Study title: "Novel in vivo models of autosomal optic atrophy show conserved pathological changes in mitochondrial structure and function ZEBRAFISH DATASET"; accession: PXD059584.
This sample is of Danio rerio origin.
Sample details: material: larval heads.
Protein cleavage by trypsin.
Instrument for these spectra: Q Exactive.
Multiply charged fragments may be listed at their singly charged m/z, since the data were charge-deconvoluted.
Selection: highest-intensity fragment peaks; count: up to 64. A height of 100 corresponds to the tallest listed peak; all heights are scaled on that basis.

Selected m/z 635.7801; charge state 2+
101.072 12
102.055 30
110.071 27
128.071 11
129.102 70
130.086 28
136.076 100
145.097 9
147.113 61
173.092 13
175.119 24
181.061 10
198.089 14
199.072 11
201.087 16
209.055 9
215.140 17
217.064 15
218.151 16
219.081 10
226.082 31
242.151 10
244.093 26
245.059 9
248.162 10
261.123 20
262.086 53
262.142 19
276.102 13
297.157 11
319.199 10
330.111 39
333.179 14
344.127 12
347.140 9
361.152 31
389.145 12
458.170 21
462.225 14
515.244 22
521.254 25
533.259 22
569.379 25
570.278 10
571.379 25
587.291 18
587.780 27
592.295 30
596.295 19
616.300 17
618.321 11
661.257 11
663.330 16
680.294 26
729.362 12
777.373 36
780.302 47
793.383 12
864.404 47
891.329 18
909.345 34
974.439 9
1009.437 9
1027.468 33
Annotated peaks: y1 = 147.113 | y2 = 248.162 | y3 = 319.199 | y5 = 521.254 | y6 = 592.295 | y7 = 663.330 | y8 = 777.373 | y9 = 864.404 | y10 = 1027.468 | b2 = 244.093 | y1-H2O = 129.102 | y1-NH3 = 130.086 | b2-H2O = 226.082 | b3-H2O = 389.145 | b6-H2O = 661.257 | a1 = 102.055 | Imm-Y = 136.076
Best candidate: ENYSNAASDATK, probability 0.99
Elemental formula: C51H79N15O23; Theoretical neutral mass: 1269.5473 Da; Error: -1.3 ppm; Explained intensity: 40%; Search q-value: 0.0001; Protein: Protein unc-45 homolog B (unc45b, Q6DGE9); Location: 62-73; Species: Danio rerio; Precursor neutral mass: 1269.546 Da